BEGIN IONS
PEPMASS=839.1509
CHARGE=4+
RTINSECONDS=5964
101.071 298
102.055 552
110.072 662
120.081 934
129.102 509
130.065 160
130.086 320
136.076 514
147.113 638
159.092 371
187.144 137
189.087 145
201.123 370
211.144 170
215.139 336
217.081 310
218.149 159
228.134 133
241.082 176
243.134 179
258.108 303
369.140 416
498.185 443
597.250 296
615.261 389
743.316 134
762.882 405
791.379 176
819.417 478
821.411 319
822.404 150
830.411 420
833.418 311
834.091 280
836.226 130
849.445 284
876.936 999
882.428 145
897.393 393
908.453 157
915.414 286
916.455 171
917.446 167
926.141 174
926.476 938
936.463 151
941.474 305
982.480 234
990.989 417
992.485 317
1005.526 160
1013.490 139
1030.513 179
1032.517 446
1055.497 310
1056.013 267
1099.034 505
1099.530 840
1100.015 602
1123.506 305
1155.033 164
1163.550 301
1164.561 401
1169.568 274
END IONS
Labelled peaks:
- y1 +K, 147.113
- y2 +A, 218.149
- y9, 1032.517
- y10 +H, 1169.568
- y14^2+, 762.882
- y15^2+ +L, 819.417
- y16^2+ +D, 876.936
- y17^2+ +V, 926.476
- y18^2+ +E, 990.989
- y20^2+ +SE, 1099.034
- y21^2+ +E, 1163.550
- b5, 615.261
- b6 +Q, 743.316
- b8 +AT, 915.414
- y1-H2O, 129.102
- y1-NH3, 130.086
- y2-NH3, 201.123
- y18-NH3^2+, 982.480
- y21-NH3^2+, 1155.033
- b2-H2O, 241.082
- b3-H2O, 369.140
- b4-H2O, 498.185
- b5-H2O, 597.250
- b8-H2O, 897.393
- a1, 102.055
- int. TL-CO, 187.144
- int. ES-CO, 189.087
- int. TL, 215.139
- int. ES, 217.081
- int. VQ, 228.134
- int. LE, 243.134
- int. EQ, 258.108
- imm Q, 101.071
- imm H, 110.072
- imm W, 159.092
- y20^2+ isotope, 1099.530
Peptide call: EEQEVQATLESEEVDLNAGLHGNWTLENAK
Estimated confidence: almost certain, 99%
PTMs: none
Formula: C142H221N39O55
Precursor error: +1.5 ppm
Matched intensity: 64%
Bond coverage: 14 of 29
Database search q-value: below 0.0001
Source protein: ATP-dependent RNA helicase A (Dhx9, O70133)
Position in protein: 155-184
Stretches of unproven order: E1-V5, A7-T8, S11-E12, N17-L20, G22-N28

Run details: This sample is of Mus musculus origin. The sample: strain: C57BL/10J; extract: SDS lysate, MED FASP LysC and trypsin digest. Digest: trypsin. The spectra come from Q Exactive HF, and fragmentation was by HCD.